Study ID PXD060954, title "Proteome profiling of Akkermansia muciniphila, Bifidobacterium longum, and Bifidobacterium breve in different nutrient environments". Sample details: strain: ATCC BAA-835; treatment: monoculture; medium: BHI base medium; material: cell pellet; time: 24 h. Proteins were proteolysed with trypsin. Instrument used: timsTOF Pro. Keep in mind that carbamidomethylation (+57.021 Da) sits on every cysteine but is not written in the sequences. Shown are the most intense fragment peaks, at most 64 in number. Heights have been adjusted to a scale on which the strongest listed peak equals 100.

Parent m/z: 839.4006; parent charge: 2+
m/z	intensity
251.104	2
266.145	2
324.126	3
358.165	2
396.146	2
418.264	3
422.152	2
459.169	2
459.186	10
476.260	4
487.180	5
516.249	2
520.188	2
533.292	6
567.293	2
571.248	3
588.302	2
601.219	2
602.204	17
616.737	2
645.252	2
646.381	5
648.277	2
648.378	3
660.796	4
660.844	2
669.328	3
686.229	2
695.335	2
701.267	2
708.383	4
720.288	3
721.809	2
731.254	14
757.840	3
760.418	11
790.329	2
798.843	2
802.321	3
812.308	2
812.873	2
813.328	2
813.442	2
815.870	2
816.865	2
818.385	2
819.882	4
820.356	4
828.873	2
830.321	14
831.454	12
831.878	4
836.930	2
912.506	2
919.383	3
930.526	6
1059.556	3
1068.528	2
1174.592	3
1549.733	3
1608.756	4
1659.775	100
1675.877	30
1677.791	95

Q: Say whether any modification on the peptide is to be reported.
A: Yes, it has deamidation on N11.

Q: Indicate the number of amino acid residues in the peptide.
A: The peptide has 15 residues.

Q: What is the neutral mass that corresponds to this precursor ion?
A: Mass (neutral) 1676.787 Da, computed as (m/z − 1.00728) × 2.

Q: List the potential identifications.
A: QPDYDEVANLN[Deamidated]SIAK (98%)

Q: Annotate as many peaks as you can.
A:
y4: 418.264
b4-NH3: 487.180
y5: 533.292
b5-H2O: 601.219
b5-NH3: 602.204
y6: 646.381
y12^2+: 669.328
b6-NH3: 731.254
y7: 760.418
y8-H2O: 813.442
b7-NH3: 830.321
y8: 831.454
y9-H2O: 912.506
y9: 930.526
y10: 1059.556
y11: 1174.592
y14: 1549.733
parent: 1677.791

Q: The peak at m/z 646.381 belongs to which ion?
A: m/z 646.381 is y6: the last 6 residues (LNSIAK), charge 1+.